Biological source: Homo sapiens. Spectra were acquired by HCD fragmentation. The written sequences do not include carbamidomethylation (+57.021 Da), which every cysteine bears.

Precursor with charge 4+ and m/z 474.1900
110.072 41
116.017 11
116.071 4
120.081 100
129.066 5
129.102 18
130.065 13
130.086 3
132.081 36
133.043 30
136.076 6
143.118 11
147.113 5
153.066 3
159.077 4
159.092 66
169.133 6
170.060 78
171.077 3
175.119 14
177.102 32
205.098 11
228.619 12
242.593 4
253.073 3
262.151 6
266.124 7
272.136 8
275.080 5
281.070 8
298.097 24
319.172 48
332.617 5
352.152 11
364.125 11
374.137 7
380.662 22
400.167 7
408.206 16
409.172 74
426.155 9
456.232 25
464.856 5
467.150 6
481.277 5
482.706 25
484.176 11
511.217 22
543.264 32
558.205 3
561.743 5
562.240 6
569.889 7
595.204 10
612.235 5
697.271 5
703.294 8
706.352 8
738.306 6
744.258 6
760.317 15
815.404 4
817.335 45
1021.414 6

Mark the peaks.
120.081 imm. F
409.172 y8++
159.092 imm. W
319.172 y3
817.335 y8
110.072 imm. H
543.264 y5
177.102 internal-GF-CO
133.043 imm. C(cam)
482.706 y9++
456.232 y4
298.097 internal-CH
511.217 y10++
380.662 y7++
760.317 y7
175.119 y1
228.619 y4++
205.098 internal-GF
352.152 y6++
484.176 b3
595.204 b4-NH3
426.155 internal-CHQ
272.136 y5++
703.294 y6
266.124 internal-HQ
400.167 y8-H2O++
569.889 y15+++
262.151 y2
562.240 y11++ iso1
275.080 internal-GGC
561.743 y11++
697.271 y13-NH3++
612.235 b4
159.077 internal-TG
242.593 b3++

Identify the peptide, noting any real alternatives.
1) WCHQCTGFGGCSHGSR, probability 99%

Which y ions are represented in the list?
y1, y2, y3, y4, y5, y6, y7, y8, y9, y10, y11 and y15.

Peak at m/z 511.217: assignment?
mz=511.217; ion=y10++; description=the last 10 residues (GFGGCSHGSR), charge 2+